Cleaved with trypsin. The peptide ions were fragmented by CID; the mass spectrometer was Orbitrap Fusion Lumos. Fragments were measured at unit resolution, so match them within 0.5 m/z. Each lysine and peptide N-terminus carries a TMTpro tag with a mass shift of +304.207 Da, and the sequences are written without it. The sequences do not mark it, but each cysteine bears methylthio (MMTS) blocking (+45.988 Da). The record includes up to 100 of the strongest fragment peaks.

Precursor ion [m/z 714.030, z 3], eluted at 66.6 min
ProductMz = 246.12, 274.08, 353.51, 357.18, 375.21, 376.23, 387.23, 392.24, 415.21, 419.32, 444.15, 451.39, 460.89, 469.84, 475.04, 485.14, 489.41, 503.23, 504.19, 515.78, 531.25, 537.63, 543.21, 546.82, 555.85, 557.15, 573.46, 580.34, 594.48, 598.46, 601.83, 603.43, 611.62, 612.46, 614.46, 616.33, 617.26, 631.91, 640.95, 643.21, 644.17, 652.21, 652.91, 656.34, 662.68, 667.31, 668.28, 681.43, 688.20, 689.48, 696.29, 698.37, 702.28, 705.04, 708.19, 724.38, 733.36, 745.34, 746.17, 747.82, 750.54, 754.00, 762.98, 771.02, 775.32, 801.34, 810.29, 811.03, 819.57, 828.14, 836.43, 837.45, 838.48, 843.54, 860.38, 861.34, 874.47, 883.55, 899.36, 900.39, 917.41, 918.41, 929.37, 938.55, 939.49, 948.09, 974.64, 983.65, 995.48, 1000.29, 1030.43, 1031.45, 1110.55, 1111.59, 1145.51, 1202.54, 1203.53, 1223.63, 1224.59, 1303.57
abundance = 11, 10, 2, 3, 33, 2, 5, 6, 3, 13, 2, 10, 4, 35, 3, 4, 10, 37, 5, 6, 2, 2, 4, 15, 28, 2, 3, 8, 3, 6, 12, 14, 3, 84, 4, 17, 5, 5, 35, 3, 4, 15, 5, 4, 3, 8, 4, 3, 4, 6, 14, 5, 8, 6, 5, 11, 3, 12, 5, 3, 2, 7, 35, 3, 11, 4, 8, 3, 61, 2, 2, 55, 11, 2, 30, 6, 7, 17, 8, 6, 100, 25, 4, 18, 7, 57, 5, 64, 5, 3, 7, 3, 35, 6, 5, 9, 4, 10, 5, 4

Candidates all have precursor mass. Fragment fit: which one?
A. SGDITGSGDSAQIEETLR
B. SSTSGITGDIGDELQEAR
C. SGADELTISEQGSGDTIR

Answer: B
The number of matched b and y ions is 4 for A, 25 for B and 7 for C.

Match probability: 99%
Assigned peaks:
246.12  y2
357.18  y3-H2O
375.21  y3
376.23  y3 iso1
392.24  b1
419.32  b6²⁺
469.84  b7²⁺
503.23  y4
504.19  y4 iso1
515.78  y9²⁺
546.82  b9-H2O²⁺
555.85  b9²⁺
580.34  b3
601.83  y11²⁺
603.43  b10-H2O²⁺
612.46  b10²⁺
616.33  y5
617.26  y5 iso1
640.95  b11²⁺
652.21  y12²⁺
667.31  b4
668.28  b4 iso1
696.29  a5
698.37  b12²⁺
724.38  b5
745.34  y6
746.17  y6 iso1
762.98  b13²⁺
819.57  b14²⁺
837.45  b6
838.48  b6 iso1
860.38  y7
861.34  y7 iso1
883.55  b15²⁺
899.36  y8-H2O
917.41  y8
918.41  y8 iso1
938.55  b7
939.49  b7 iso1
948.09  b16²⁺
983.65  b17²⁺
995.48  b8
1030.43  y9
1031.45  y9 iso1
1110.55  b9
1111.59  b9 iso1
1145.51  y10
1202.54  y11
1203.53  y11 iso1
1223.63  b10
1224.59  b10 iso1
1303.57  y12